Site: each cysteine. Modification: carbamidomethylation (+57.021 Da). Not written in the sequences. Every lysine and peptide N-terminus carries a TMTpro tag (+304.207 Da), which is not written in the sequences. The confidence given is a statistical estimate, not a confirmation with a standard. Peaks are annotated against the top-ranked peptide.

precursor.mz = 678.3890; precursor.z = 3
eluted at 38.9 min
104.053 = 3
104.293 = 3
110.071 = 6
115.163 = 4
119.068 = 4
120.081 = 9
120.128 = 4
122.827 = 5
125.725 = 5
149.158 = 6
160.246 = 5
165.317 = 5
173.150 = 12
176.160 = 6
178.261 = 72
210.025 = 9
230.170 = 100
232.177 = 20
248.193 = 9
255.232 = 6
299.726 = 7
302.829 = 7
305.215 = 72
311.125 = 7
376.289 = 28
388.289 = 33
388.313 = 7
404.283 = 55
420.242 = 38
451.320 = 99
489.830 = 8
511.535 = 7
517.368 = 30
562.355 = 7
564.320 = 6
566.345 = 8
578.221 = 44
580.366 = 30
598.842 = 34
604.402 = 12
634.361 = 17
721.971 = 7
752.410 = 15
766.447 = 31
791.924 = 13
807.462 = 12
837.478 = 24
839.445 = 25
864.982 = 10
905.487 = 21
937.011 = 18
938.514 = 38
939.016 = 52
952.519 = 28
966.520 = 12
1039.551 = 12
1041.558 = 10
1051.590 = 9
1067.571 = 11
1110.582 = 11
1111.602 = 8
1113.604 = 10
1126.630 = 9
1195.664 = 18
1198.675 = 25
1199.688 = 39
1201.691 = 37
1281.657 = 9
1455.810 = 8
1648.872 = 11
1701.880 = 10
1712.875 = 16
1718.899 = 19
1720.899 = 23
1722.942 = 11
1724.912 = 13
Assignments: [(451.320, "y1 +K"), (580.366, "y2 +E"), (766.447, "y3 +W"), (837.478, "y4 +A"), (966.520, "y5 +E"), (1067.571, "y6 +T"), (807.462, "y8++ +NK"), (420.242, "b1 +D"), (598.842, "b5++"), (634.361, "b6++ +A"), (791.924, "b8++ +WE"), (562.355, "y2-H2O"), (305.215, "tag ion")]
ID: DNKTEAWEK (99%)
Formula: C72[13C]21H148N16[15N]6O27
Monoisotopic mass: 2032.1411 Da
Precursor mass error: +2.0 ppm
Bonds covered: 7 of 8
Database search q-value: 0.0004
From protein: Uroporphyrinogen-III synthase (Uros, P51163)
Species: Mus musculus
Neutral mass: 2032.145 Da
Residues the ladder does not order: N2-K3

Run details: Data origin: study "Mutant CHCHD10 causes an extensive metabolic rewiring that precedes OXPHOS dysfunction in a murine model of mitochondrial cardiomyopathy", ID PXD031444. The sample derives from Mus musculus. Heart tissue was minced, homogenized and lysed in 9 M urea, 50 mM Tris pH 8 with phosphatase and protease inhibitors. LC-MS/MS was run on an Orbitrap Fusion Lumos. Sample conditions: material: heart. Proteins were digested with trypsin. Fragmentation was carried out by HCD, with Orbitrap Fusion Lumos as the instrument.